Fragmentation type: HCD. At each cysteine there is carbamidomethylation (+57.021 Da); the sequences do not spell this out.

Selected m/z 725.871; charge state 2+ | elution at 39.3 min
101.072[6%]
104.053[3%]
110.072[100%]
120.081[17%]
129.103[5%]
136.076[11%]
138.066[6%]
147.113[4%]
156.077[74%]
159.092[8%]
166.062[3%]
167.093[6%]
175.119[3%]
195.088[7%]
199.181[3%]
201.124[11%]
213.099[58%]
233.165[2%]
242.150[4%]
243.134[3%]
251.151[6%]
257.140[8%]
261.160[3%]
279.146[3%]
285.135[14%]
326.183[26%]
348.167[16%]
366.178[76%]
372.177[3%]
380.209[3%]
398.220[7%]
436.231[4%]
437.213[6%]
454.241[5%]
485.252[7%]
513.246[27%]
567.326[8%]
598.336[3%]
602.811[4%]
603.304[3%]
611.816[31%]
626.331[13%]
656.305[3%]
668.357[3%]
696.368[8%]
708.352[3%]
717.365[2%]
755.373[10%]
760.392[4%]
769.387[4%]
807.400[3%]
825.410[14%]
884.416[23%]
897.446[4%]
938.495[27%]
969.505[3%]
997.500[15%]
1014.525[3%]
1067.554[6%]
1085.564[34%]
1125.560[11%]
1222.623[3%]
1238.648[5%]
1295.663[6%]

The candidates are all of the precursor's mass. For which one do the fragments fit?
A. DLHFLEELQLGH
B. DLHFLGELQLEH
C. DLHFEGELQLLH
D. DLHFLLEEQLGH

Answer: A, DLHFLEELQLGH. b and y ions matched in the spectrum: 21 for A, 11 for B, 9 for C and 17 for D.

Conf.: near certain, 99%
Interpreted peaks:
imm. Q: 101.072
imm. H: 110.072
imm. F: 120.081
y1-H2O: 138.066
y1: 156.077
y2-H2O: 195.088
a2: 201.124
y2: 213.099
int FL-CO: 233.165
int LQ: 242.150
int LE: 243.134
int LH: 251.151
int HF-CO: 257.140
int FL: 261.160
int HF: 285.135
y3: 326.183
b3-H2O: 348.167
b3: 366.178
int LEE: 372.177
int LHF: 398.220
y4-H2O: 436.231
y4-NH3: 437.213
y4: 454.241
a4: 485.252
b4: 513.246
y5: 567.326
a5: 598.336
y10-H2O++: 602.811
y10-NH3++: 603.304
y10++: 611.816
b5: 626.331
y11++: 668.357
y6: 696.368
b6: 755.373
y7-H2O: 807.400
y7: 825.410
b7: 884.416
y8: 938.495
a8: 969.505
b8: 997.500
y9-H2O: 1067.554
y9: 1085.564
b9: 1125.560
y10: 1222.623
b10: 1238.648
b11: 1295.663